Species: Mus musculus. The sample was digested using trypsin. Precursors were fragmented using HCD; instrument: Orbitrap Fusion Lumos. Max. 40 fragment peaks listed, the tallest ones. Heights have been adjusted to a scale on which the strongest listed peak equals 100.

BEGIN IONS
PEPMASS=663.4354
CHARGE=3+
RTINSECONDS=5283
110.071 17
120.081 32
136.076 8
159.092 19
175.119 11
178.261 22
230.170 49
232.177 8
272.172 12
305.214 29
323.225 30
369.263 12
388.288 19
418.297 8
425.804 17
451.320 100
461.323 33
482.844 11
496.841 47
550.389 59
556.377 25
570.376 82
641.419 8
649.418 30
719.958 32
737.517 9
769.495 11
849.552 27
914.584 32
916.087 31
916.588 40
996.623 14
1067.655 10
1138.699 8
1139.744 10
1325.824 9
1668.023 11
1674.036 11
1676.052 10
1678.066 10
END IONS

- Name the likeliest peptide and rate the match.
  (+304.21)-K(+304.21)LAAFWLVK(+304.21) (99%)

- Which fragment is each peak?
  451.32: y1
550.39: y2
849.55: y4
996.62: y5
1067.66: y6
1138.70: y7
737.52: b1
369.26: b1^2
425.80: b2^2
461.32: b3^2
496.84: b4^2
1139.74: b5
570.38: b5^2
1325.82: b6
719.96: b7^2
769.50: b8^2
120.08: imm F
159.09: imm W
305.21: cleaved tag

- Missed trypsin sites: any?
  Missed cleavages: 1; C-terminal to K1.